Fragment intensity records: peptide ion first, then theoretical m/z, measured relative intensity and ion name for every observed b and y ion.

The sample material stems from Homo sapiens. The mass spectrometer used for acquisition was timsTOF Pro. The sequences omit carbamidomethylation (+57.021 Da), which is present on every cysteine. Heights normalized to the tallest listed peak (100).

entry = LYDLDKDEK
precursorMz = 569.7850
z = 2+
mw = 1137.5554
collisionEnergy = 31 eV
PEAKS
276.155 [9] = y2
391.182 [66] = y3
392.182 [100] = b3
519.277 [48] = y4
634.304 [60] = y5
747.388 [9] = y6
748.388 [19] = b6
862.415 [35] = y7
863.415 [9] = b7
1025.479 [48] = y8

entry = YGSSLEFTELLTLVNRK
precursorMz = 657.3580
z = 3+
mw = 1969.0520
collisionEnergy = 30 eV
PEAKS
221.092 [63] = b2
308.124 [58] = b3
365.732 [78] = y6++
417.257 [91] = y3
422.274 [72] = y7++
478.816 [89] = y8++
508.240 [68] = b5
516.325 [88] = y4
543.338 [95] = y9++
593.861 [88] = y10++
629.409 [55] = y5
637.283 [51] = b6
667.396 [98] = y11++
730.457 [100] = y6
731.917 [97] = y12++
831.975 [97] = y14++
843.541 [51] = y7
875.491 [14] = y15++
904.002 [92] = y16++
956.625 [14] = y8
1085.668 [32] = y9
1127.526 [14] = b10
1186.715 [55] = y10
1462.826 [28] = y12

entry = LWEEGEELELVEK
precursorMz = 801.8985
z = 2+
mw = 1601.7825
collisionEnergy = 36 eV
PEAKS
300.171 [59] = b2
375.224 [48] = y3
429.213 [57] = b3
488.308 [55] = y4
558.256 [51] = b4
615.277 [13] = b5
617.350 [59] = y5
730.435 [35] = y6
744.320 [19] = b6
859.477 [34] = y7
873.362 [9] = b7
986.447 [42] = b8
988.520 [48] = y8
1045.541 [57] = y9
1115.489 [21] = b9
1174.584 [100] = y10
1228.573 [12] = b10
1303.626 [57] = y11
1327.642 [39] = b11
1456.684 [51] = b12
1489.706 [9] = y12